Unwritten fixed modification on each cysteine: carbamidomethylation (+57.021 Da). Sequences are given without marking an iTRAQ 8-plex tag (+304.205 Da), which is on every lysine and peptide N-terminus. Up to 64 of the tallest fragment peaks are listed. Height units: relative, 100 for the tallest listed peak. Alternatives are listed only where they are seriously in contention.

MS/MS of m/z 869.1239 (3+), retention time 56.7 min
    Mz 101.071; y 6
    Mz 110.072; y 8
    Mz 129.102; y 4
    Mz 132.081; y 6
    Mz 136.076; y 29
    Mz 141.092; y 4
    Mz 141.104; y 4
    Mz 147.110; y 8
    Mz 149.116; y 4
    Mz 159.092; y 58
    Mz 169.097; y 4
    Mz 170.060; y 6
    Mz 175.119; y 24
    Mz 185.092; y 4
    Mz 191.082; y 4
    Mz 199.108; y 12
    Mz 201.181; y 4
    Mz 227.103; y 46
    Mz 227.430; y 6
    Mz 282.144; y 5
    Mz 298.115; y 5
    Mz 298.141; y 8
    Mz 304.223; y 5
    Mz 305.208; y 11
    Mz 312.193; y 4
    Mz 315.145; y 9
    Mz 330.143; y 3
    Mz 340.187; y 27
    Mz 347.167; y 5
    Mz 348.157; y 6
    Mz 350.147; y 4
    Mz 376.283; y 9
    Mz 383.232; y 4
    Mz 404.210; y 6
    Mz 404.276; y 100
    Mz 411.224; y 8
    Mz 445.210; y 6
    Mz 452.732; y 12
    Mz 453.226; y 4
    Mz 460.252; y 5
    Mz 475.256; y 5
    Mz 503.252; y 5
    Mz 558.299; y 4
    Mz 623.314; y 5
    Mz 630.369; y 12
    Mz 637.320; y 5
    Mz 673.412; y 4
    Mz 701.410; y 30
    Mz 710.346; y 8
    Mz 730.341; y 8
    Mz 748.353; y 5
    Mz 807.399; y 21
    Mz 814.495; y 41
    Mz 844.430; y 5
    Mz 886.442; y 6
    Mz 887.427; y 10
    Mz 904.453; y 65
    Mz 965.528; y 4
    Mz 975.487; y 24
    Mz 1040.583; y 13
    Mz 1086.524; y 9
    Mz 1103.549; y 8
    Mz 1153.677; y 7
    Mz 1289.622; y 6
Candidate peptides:
  VPEAIPELYWQAPPSYLGDR, probability 0.99
Formula: C115[13C]7H181N28[15N]O34
Mass error: -1.2 ppm
Bond coverage: 16 of 19
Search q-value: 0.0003
Observed mass: 2604.350 Da
Residues whose order the peaks leave open: P2-E3, P6-E7, G18-D19
Peak annotations: 175.12 = y1; 347.17 = y3; 460.25 = y4; 623.31 = y5; 710.35 = y6; 807.40 = y7; 404.21 = y7++; 904.45 = y8; 452.73 = y8++; 975.49 = y9; 1103.55 = y10; 1289.62 = y11; 404.28 = b1; 630.37 = b3; 701.41 = b4; 814.50 = b5; 1040.58 = b7; 1153.68 = b8; 330.14 = y3-NH3; 886.44 = y8-H2O; 887.43 = y8-NH3; 1086.52 = y10-NH3; 376.28 = a1; 141.10 = int. AP-CO; 169.10 = int. AP; 185.09 = int. PS; 199.11 = int. PE-CO; 227.10 = int. PE; 282.14 = int. PPS; 298.14 = int. PEA; 315.15 = int. WQ; 340.19 = int. IPE; 348.16 = int. PSY; 350.15 = int. YW; 411.22 = int. PEAI; 445.21 = int. PPSY; 503.25 = int. PELY; 637.32 = int. PEAIPE; 101.07 = Imm-Q; 136.08 = Imm-Y; 159.09 = Imm-W

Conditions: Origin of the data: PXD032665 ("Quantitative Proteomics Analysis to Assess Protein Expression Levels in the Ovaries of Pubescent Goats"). The biological material was derived from Capra hircus. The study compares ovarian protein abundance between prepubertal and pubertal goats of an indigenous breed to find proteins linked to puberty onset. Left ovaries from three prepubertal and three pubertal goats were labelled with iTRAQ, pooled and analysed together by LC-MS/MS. Recorded for this sample: strain: Anhui white goat; material: ovary; itraq mix: prepubertal and pubertal ovaries. enzyme=trypsin. The data come from Q Exactive HF.